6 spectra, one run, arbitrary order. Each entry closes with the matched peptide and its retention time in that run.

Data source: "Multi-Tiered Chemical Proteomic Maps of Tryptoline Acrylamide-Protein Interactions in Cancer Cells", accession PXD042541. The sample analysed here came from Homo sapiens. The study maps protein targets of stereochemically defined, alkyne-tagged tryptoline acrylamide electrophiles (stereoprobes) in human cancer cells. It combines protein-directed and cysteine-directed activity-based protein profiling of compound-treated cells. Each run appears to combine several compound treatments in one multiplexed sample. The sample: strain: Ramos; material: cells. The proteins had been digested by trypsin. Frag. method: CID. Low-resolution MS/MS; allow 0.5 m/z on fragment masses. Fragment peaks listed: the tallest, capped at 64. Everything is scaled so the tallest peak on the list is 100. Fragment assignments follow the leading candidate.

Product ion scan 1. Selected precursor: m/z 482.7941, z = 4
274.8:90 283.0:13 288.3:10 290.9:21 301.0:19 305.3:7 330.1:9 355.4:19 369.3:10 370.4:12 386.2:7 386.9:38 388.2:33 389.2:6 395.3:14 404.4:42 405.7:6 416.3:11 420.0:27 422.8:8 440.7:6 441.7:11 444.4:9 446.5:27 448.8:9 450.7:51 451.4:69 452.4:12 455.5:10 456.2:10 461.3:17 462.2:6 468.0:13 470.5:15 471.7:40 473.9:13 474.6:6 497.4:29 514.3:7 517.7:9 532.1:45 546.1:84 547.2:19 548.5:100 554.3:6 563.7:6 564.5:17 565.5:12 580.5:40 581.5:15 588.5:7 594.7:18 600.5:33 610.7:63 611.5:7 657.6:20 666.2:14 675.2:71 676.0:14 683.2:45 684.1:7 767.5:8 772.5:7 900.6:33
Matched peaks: 451.4 = y1; 564.5 = y2; 468.0 = y5²⁺; 517.7 = y6²⁺; 546.1 = y7²⁺; 610.7 = y8²⁺; 675.2 = y9²⁺; 580.5 = b2; 290.9 = b2²⁺; 355.4 = b3²⁺; 420.0 = b4²⁺; 683.2 = b9²⁺; 452.4 = y1 isotope; 581.5 = b2 isotope
Likeliest peptide: FK[+304.2071]EEGVRDVLK[+304.2071] (confidence 0.99)
Retention time: 34.5 min

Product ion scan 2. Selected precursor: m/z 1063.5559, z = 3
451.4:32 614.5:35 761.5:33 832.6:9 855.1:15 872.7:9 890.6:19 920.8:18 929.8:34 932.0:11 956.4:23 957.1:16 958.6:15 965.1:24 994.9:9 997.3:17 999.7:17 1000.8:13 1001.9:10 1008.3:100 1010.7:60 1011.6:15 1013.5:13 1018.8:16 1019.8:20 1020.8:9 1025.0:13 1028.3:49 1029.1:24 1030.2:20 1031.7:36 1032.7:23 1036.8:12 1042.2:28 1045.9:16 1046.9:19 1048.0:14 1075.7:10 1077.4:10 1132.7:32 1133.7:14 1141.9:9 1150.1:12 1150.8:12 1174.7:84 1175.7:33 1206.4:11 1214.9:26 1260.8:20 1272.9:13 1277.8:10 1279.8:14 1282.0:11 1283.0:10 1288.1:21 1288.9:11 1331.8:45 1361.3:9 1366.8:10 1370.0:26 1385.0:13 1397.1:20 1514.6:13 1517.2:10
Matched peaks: 451.4 = y1; 614.5 = y2; 761.5 = y3; 890.6 = y4; 1018.8 = y5; 1132.7 = y6; 1260.8 = y7; 1331.8 = y8; 1008.3 = y15²⁺; 1075.7 = b6; 1174.7 = b7; 1385.0 = b9; 929.8 = b14²⁺; 965.1 = b15²⁺; 1150.1 = b18²⁺; 1214.9 = b19²⁺; 1288.1 = b20²⁺; 1370.0 = b21²⁺; 1366.8 = b9-H2O; 1133.7 = y6 isotope; 1175.7 = b7 isotope
Likeliest peptide: YSDK[+304.2071]YNVPISSADIAQNQEFYK[+304.2071] (confidence 0.99)
Retention time: 86.3 min

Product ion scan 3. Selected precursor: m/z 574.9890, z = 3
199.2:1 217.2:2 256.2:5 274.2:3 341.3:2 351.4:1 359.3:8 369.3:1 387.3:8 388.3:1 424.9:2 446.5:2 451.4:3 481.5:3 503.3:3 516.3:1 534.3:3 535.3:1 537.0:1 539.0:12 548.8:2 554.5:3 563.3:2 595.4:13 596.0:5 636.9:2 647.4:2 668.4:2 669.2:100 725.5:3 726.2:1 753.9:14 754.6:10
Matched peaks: 451.4 = y1; 481.5 = y5²⁺; 539.0 = y6²⁺; 595.4 = y7²⁺; 669.2 = y8²⁺; 725.5 = y9²⁺; 753.9 = y10²⁺; 274.2 = b3; 387.3 = b4; 534.3 = b5; 647.4 = b6; 256.2 = b3-H2O; 359.3 = a4; 388.3 = b4 isotope; 535.3 = b5 isotope
Likeliest peptide: DTGIFLDLM[+15.9949]HLK[+304.2071] (confidence 0.85); DTGIFLDLMH[+15.9949]LK[+304.2071] (confidence 0.15)
Retention time: 108.1 min

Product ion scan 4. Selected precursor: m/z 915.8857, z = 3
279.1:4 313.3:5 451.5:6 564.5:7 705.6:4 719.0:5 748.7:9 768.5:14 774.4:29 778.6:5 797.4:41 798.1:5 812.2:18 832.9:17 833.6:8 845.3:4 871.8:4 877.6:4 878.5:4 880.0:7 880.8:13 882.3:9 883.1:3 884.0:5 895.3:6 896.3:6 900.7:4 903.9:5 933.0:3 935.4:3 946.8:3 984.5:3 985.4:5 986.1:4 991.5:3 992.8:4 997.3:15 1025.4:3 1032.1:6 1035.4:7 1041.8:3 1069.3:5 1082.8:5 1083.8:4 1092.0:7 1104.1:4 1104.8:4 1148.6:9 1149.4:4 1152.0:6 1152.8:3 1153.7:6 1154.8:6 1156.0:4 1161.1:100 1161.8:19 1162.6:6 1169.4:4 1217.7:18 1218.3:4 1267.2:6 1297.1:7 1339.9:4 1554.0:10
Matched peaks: 451.5 = y1; 564.5 = y2; 778.6 = y4; 992.8 = y6; 748.7 = y8²⁺; 797.4 = y9²⁺; 832.9 = y10²⁺; 882.3 = y11²⁺; 946.8 = y12²⁺; 997.3 = y13²⁺; 1161.1 = y16²⁺; 774.4 = y16³⁺; 1217.7 = y17²⁺; 812.2 = y17³⁺; 313.3 = b3; 1153.7 = b11; 1035.4 = b17²⁺; 1092.0 = b18²⁺; 1148.6 = b19²⁺
Likeliest peptide: NVVLPTETEVAPAK[+304.2071]DVTLLK[+304.2071] (confidence 0.99)
Retention time: 105.1 min

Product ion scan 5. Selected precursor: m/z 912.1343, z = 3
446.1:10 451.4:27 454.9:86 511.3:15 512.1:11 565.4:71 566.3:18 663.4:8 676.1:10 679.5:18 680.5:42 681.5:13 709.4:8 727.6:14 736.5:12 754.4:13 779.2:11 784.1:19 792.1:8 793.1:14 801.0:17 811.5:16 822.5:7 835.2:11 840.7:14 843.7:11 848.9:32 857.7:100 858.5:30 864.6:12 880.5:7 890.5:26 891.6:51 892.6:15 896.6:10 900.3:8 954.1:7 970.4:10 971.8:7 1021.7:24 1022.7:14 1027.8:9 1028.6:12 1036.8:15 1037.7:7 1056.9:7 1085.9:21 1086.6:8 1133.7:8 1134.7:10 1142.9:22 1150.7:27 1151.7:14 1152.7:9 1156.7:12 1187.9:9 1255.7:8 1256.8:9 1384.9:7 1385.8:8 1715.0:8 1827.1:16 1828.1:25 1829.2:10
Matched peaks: 451.4 = y1; 565.4 = y2; 680.5 = y3; 811.5 = y4; 454.9 = y5²⁺; 1021.7 = y6; 511.3 = y6²⁺; 1150.7 = y7; 676.1 = y9²⁺; 709.4 = b5; 970.4 = b8; 1156.7 = b10; 1255.7 = b11; 1384.9 = b12; 736.5 = b13²⁺; 793.1 = b14²⁺; 857.7 = b15²⁺; 1827.1 = b16; 1085.9 = b19²⁺; 1142.9 = b20²⁺; 663.4 = y3-NH3; 890.5 = y5-H2O; 891.6 = y5-NH3; 727.6 = b13-H2O²⁺; 784.1 = b14-H2O²⁺; 848.9 = b15-H2O²⁺ or b15-NH3²⁺; 566.3 = y2 isotope; 681.5 = y3 isotope; 892.6 = y5-NH3 isotope; 1022.7 = y6 isotope; 1151.7 = y7 isotope; 1385.8 = b12 isotope
Likeliest peptide: IREYFGGFGEVESIELPMDNK[+304.2071] (confidence 0.99)
Retention time: 119.9 min

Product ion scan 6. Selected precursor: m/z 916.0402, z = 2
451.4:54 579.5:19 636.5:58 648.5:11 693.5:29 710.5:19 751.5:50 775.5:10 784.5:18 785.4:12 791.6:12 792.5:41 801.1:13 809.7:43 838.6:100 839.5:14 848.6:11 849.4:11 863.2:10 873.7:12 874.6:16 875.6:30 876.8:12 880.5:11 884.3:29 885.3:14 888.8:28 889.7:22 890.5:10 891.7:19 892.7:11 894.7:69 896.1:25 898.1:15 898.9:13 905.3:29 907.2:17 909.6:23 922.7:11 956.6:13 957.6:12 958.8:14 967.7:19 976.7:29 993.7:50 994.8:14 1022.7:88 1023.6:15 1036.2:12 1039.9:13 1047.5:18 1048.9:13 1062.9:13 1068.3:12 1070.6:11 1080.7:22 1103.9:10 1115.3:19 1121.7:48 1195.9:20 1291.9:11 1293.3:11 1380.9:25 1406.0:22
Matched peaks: 451.4 = y1; 579.5 = y2; 636.5 = y3; 751.5 = y4; 838.6 = y5; 909.6 = y6; 1022.7 = y7; 1121.7 = y8; 1291.9 = y10; 1406.0 = y11; 710.5 = b7; 922.7 = b9; 993.7 = b10; 1080.7 = b11; 1195.9 = b12; 1380.9 = b14; 693.5 = b7-NH3; 791.6 = b8-H2O; 792.5 = b8-NH3; 976.7 = b10-NH3; 809.7 = b8 or y13²⁺; 907.2 = prec-H2O²⁺; 839.5 = y5 isotope; 994.8 = b10 isotope; 1023.6 = y7 isotope
Likeliest peptide: NVIVNGLVLASDGQK[+304.2071] (confidence 0.99)
Retention time: 85.0 min